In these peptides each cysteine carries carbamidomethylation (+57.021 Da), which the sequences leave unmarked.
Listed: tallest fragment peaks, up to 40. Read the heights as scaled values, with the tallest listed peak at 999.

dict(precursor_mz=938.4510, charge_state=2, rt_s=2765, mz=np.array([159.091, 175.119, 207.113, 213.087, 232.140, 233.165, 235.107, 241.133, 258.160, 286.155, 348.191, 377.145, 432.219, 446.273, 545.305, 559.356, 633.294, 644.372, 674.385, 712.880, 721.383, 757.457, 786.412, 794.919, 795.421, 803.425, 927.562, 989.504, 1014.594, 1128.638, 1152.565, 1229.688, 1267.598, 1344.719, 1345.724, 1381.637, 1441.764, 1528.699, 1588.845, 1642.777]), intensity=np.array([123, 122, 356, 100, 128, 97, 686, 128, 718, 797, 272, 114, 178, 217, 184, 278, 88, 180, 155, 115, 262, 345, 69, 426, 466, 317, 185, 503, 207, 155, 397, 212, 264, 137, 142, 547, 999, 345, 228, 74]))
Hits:
* AYLFNDYWEDIGTIR (confidence 0.99)
Molecular formula: C88H122N20O26
Monoisotopic mass: 1874.8839 Da
Precursor error: +1.9 ppm
Matched intensity: 41%
Bonds covered: 11 of 14
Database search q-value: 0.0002
Observed mass: 1874.887 Da
Fragment matches: b2+ 235.11; y11+ 1381.64; y8+ 989.50; y9+ 1152.57; a2+ 207.11; y12+ 1528.70; y7+ 803.43; y5+ 559.36; b3+ 348.19; y10+ 1267.60; y4+ 446.27; y6+ 674.39; W immonium 159.09; y1+ 175.12; int. FND 377.15
Probable co-eluting peptide: WVFPDTNSGIIVLAEGR (2+, m/z 937.49): y2+ 232.14; b2+ 286.16; y4+ 432.22; y5+ 545.31; y6+ 644.37; y7+ 757.46; y9+ 927.56; y10+ 1014.59; y11+ 1128.64; y12+ 1229.69; y13+ 1344.72; y14+ 1441.76

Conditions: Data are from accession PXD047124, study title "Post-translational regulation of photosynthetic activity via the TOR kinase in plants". organism=Nicotiana benthamiana. Conditions of this sample: material: leaf; treatment: biotin labelling; time: 30 min; extract: streptavidin enrichment of biotinylated proteins. Peptides were produced with trypsin as the protease. Spectra were recorded on Q Exactive using HCD fragmentation.